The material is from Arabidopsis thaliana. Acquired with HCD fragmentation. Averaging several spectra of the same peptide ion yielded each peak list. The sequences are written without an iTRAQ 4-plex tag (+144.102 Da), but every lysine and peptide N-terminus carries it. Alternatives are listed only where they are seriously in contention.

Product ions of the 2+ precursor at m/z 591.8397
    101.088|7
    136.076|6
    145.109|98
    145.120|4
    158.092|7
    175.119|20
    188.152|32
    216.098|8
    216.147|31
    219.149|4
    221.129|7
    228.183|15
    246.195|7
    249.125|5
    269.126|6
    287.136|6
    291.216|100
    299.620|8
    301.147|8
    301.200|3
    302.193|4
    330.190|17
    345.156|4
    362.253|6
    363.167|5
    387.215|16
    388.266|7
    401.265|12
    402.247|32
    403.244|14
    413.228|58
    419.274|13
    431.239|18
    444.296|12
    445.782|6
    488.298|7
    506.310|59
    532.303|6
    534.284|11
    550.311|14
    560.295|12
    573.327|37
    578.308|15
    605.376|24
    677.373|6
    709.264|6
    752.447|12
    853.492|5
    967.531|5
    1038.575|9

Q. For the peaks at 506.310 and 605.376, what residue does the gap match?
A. A gap of 99.066 fits valine (V), residue mass 99.068.

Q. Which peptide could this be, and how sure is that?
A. ANTFVSQK
How sure: confident
Lower-ranked matches: none

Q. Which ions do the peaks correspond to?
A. 291.216 -> y1+, 419.274 -> y2+, 506.310 -> y3+, 605.376 -> y4+, 752.447 -> y5+, 853.492 -> y6+, 967.531 -> y7+, 216.147 -> b1+, 330.190 -> b2+, 431.239 -> b3+, 578.308 -> b4+, 677.373 -> b5+, 401.265 -> y2-H2O+, 402.247 -> y2-NH3+, 488.298 -> y3-H2O+, 413.228 -> b3-H2O+, 560.295 -> b4-H2O+, 188.152 -> a1+, 302.193 -> a2+, 403.244 -> a3+, 550.311 -> a4+, 216.098 -> int. NT, 221.129 -> int. TF-CO, 249.125 -> int. TF, 345.156 -> int. NTF-H2O, 363.167 -> int. NTF, 145.109 -> whole tag

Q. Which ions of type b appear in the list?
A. b1, b2, b3, b4 and b5.